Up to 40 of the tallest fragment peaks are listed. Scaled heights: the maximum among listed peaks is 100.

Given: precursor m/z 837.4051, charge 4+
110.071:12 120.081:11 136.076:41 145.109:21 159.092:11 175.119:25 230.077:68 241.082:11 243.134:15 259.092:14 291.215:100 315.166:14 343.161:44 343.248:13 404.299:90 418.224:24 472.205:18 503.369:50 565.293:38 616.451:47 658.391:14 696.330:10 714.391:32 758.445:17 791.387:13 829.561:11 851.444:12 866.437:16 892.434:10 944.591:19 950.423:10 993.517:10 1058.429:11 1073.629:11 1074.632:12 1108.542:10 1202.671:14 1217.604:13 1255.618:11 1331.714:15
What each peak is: 110.071 -> Imm-H, 120.081 -> Imm-F, 145.109 -> cleaved tag, 175.119 -> y1, 315.166 -> internal TNV, 418.224 -> b3, 565.293 -> b4, 714.391 -> y6, 791.387 -> b6, 851.444 -> y7, 892.434 -> b7, 993.517 -> y9, 1108.542 -> y10, 1255.618 -> y11
Candidates, best first:
#1 (+144.10)-AAMFPETLDEGMQIPSTQFDAAHPTNVQR: 0.90
Modified residues: an iTRAQ 4-plex tag on the N-terminus
Molecular formula: C142[13C]3H224N39[15N]O47S2
Error: +1.0 ppm
Protein: Catenin beta-1 (Ctnnb1, Q02248)
Position in protein: 96-124
Measured neutral mass: 3345.591 Da
Order not fixed by the main ion series: A1-M3, P5-E6, L8-Q18, P24-Q28

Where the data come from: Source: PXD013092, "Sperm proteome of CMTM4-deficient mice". In terms of species, the sample is from Mus musculus. Enzymatic digestion was performed using trypsin. Acquired on Q Exactive.